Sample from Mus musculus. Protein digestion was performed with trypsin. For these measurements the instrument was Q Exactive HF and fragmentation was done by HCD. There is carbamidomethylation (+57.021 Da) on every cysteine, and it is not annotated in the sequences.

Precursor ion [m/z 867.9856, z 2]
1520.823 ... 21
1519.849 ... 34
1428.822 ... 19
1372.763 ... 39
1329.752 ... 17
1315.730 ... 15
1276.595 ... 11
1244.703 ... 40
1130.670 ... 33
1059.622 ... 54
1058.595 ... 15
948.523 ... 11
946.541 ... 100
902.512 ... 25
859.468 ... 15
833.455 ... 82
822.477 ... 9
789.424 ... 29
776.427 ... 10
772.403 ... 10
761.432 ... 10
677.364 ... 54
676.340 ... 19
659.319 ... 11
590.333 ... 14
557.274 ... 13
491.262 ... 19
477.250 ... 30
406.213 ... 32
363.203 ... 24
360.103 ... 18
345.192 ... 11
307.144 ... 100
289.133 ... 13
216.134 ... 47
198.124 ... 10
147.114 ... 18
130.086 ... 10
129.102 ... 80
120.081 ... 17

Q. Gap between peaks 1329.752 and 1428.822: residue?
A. Between the peaks lies a gap of 99.070, matching valine (V), for which the residue mass is 99.068.

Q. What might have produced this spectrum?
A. SKFGANAILGVSLAVCK (confidence 0.99)

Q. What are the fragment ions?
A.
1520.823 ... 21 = ?
1519.849 ... 34 = ?
1428.822 ... 19 = b15
1372.763 ... 39 = y14
1329.752 ... 17 = b14
1315.730 ... 15 = y13
1276.595 ... 11 = ?
1244.703 ... 40 = y12
1130.670 ... 33 = y11
1059.622 ... 54 = y10
1058.595 ... 15 = b11
948.523 ... 11 = ?
946.541 ... 100 = y9
902.512 ... 25 = b9
859.468 ... 15 = p-NH3++
833.455 ... 82 = y8
822.477 ... 9 = ?
789.424 ... 29 = b8
776.427 ... 10 = y7
772.403 ... 10 = b8-NH3
761.432 ... 10 = a8
677.364 ... 54 = y6
676.340 ... 19 = b7
659.319 ... 11 = b7-NH3
590.333 ... 14 = y5
557.274 ... 13 = ?
491.262 ... 19 = b5
477.250 ... 30 = y4
406.213 ... 32 = y3
363.203 ... 24 = b3
360.103 ... 18 = ?
345.192 ... 11 = b3-H2O
307.144 ... 100 = y2
289.133 ... 13 = y2-H2O
216.134 ... 47 = b2
198.124 ... 10 = b2-H2O
147.114 ... 18 = y1
130.086 ... 10 = y1-NH3
129.102 ... 80 = y1-H2O
120.081 ... 17 = immonium F

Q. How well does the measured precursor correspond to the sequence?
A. Computed m/z 867.9822, giving +3.9 ppm error.